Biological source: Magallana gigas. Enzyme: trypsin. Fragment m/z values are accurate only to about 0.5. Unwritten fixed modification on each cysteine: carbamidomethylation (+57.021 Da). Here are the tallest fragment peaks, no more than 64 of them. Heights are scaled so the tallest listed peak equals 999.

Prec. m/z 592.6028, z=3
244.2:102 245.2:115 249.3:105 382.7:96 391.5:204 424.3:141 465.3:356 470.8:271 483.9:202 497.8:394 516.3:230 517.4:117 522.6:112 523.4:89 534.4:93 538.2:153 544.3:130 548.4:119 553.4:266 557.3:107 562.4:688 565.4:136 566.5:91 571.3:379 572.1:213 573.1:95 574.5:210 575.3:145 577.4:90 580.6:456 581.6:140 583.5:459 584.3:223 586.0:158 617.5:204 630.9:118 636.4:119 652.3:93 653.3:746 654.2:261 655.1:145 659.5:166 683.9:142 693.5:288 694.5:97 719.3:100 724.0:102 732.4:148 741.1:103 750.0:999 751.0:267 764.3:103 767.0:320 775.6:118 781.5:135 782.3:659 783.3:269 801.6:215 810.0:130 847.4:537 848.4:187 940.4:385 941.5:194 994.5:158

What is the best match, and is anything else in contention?
  RVFITDDFEDM[+15.9949]M[+15.9949]PK [0.99]

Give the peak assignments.
y5: 653.3
b9²⁺: 562.4
y6: 782.3
b7: 847.4
y9²⁺: 580.6
b8²⁺: 497.8
y7²⁺: 465.3
b12²⁺: 767.0
b11²⁺: 693.5
y6 13C: 783.3
y5 13C: 654.2
b4: 516.3
b5: 617.5
b7 13C: 848.4
b8: 994.5
y4: 538.2
b6: 732.4
b7²⁺: 424.3
y10²⁺: 630.9
y6-H2O: 764.3
y2: 244.2

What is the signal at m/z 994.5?
The m/z 994.5 peak is b8, meaning the first 8 residues (RVFITDDF), charge 1+.

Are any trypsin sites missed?
n = 1; after R1.